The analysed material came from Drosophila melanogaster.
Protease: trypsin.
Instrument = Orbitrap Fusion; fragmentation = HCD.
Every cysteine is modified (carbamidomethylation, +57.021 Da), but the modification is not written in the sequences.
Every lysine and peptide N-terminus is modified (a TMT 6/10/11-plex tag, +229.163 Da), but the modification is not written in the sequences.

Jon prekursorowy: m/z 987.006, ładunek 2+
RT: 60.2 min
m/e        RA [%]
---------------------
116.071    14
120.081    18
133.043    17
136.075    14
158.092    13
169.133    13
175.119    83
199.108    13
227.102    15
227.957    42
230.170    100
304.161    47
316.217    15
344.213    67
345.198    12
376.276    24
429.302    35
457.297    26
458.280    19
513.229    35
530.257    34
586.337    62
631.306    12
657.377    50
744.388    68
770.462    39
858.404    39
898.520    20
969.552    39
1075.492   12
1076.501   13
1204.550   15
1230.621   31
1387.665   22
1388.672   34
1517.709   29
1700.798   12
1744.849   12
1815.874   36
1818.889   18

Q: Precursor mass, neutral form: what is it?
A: It comes to 1971.997 Da, via (m/z − 1.00728) × 2.

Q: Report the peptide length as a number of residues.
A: 15 amino acid residues.

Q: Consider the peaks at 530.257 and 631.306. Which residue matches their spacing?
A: The match is threonine (T): gap 101.049, residue mass 101.048.

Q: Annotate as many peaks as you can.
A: 175.119 y1; 304.161 y2; 530.257 y4; 631.306 y5; 744.388 y6; 1075.492 y9; 1387.665 y12; 344.213 b1; 457.297 b2; 586.337 b3; 657.377 b4; 770.462 b5; 898.520 b6; 158.092 y1-NH3; 513.229 y4-NH3; 316.217 a1; 429.302 a2; 199.108 int(TP); 227.102 int(PE); 230.170 tag ion; 1076.501 y9 isotope; 1388.672 y12 isotope

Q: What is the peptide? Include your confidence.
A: NIEALQSEDLTPEER
Certainty: confident, 99%

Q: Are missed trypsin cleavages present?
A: Zero.

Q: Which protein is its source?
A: Muscle-specific protein 300 kDa (Msp300, M9MRD1), residues 2057 to 2071.

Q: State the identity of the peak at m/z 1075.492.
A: The ion observed at m/z 1075.492 is y9. It represents the last 9 residues (SEDLTPEER), charge 1+.

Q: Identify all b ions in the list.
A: b1, b2, b3, b4, b5 and b6.